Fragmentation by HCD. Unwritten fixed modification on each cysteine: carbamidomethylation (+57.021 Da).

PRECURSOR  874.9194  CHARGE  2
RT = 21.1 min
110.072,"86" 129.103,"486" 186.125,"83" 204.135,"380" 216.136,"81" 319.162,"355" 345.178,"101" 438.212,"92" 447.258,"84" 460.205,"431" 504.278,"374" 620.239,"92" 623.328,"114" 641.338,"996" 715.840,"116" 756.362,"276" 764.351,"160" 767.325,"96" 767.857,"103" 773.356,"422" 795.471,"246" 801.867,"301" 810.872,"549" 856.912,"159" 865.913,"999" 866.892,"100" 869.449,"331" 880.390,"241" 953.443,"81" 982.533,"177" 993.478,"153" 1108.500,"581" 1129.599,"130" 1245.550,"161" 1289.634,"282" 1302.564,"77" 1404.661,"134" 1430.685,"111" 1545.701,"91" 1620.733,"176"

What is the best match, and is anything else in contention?
KSEDCFILDHGKDGK (confidence 0.99)

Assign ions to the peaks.
110.07 Imm-H | 129.10 y1-H2O | 186.13 y2-H2O | 204.14 y2 | 216.14 b2 | 319.16 y3 | 345.18 b3 | 438.21 internal DHGK | 447.26 y4 | 460.21 b4 | 504.28 y5 | 620.24 b5 | 623.33 y6-H2O | 641.34 y6 | 715.84 b12(2+) | 756.36 y7 | 764.35 b13-H2O(2+) | 773.36 b13(2+) | 801.87 b14(2+) | 810.87 y14(2+) | 865.91 precursor-H2O(2+) | 869.45 y8 | 880.39 b7 | 982.53 y9 | 993.48 b8 | 1108.50 b9 | 1129.60 y10 | 1245.55 b10 | 1289.63 y11 | 1404.66 y12 | 1430.69 b12 | 1545.70 b13 | 1620.73 y14

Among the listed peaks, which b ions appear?
b2, b3, b4, b5, b7, b8, b9, b10, b12, b13 and b14.

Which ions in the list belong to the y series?
y2, y3, y4, y5, y6, y7, y8, y9, y10, y11, y12 and y14.

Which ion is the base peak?
Identity of m/z 865.913: precursor-H2O(2+) - the whole peptide after loss of water.